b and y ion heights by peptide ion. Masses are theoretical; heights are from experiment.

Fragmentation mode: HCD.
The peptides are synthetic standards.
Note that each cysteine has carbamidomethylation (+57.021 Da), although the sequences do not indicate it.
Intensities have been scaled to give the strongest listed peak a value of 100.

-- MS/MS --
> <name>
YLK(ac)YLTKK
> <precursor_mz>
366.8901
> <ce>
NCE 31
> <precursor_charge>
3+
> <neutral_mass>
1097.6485
ProductMz,RA %,ion
147.113,42,y1
275.208,36,y2
277.155,27,b2
376.255,69,y3
411.758,58,y6++
447.260,90,b3
468.300,20,y7++
489.340,53,y4
610.324,2,b4
652.403,100,y5
822.508,39,y6

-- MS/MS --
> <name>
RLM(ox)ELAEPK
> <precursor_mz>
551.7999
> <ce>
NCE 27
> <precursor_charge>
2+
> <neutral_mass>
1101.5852
ProductMz,RA %,ion
147.113,4,y1
244.166,100,y2
330.181,1,b5++
365.699,1,b6++
373.208,1,y3
546.270,3,b4
557.329,2,y5
659.354,2,b5
730.392,5,b6
859.434,39,b7

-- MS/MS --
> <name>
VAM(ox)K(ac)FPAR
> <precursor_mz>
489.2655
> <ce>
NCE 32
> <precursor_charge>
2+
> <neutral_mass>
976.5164
ProductMz,RA %,ion
171.113,35,b2
175.119,38,y1
246.156,7,y2
318.148,19,b3
330.695,5,y5++
343.209,81,y3
404.213,44,y6++
439.731,33,y7++
490.277,78,y4
660.383,100,y5
807.418,32,y6
878.455,24,y7

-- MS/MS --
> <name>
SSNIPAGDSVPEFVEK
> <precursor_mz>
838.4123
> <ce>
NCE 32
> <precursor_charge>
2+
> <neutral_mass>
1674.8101
ProductMz,RA %,ion
147.113,3,y1
175.071,7,b2
276.155,6,y2
289.114,65,b3
375.224,5,y3
402.198,15,b4
499.251,6,b5
522.292,10,y4
637.817,28,y12++
694.359,2,y13++
748.388,100,y6
847.456,6,y7
934.488,14,y8
1049.515,4,y9
1106.536,17,y10
1177.573,14,y11
1274.626,100,y12